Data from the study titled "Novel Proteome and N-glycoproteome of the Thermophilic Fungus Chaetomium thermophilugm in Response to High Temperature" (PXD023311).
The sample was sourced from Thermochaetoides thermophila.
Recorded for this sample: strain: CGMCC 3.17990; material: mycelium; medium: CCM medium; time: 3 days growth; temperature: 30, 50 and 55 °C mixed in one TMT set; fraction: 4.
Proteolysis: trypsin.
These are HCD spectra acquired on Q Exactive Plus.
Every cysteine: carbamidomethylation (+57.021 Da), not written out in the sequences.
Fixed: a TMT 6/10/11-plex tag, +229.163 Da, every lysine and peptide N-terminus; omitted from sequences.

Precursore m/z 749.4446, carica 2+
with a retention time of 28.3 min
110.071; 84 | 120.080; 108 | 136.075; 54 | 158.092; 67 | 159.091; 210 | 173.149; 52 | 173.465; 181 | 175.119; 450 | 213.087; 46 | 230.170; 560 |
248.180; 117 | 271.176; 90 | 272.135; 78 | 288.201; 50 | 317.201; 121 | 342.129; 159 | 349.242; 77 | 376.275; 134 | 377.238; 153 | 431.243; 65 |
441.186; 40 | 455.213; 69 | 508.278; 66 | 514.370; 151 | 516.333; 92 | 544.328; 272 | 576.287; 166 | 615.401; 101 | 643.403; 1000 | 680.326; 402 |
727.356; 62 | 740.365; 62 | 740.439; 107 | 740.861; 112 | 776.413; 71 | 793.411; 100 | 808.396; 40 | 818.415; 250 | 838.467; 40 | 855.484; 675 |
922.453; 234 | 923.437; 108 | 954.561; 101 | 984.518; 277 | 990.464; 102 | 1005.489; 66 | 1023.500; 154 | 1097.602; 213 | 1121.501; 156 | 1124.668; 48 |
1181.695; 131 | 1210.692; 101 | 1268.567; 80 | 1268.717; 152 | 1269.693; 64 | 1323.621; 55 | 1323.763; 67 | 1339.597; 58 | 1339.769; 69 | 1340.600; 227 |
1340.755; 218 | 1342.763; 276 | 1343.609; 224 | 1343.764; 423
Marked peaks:
y1-NH3: 158.09
y1: 175.12
whole tag: 230.17
y2-NH3: 271.18
y2: 288.20
b1: 317.20
internal-PDE: 342.13
b3: 431.24
internal-PDEL: 455.21
y4: 514.37
a4: 516.33
b4: 544.33
a5: 615.40
b5: 643.40
b6: 740.44
y7-NH3: 838.47
b7: 855.48
y8: 954.56
b8: 984.52
b9: 1097.60
y10: 1124.67
y11: 1181.70
b10: 1210.69
b11: 1323.76
Rank 1: SGGLVPDELILR
Confidence in the match: firm, 99%
Lower-ranked matches: none
PTMs: only the fixed ones
Monoisotopic mass: 1496.8765 Da
Mass error: -1.3 ppm
Cleavages seen: 11 of 11
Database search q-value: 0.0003
Source protein: GTP:AMP phosphotransferase, mitochondrial (ADK2, G0SHV0)
Location: 62-73
Taxon: Chaetomium thermophilum
Order not shown by the fragments: none
Another precursor seems to contribute: FMGDIETWNR [z=2] - b2 508.28, y4 576.29, b4 680.33, b5 793.41, y6 818.42, b6 922.45, y8 990.46, b7 1023.50, y9 1121.50, b9 1323.62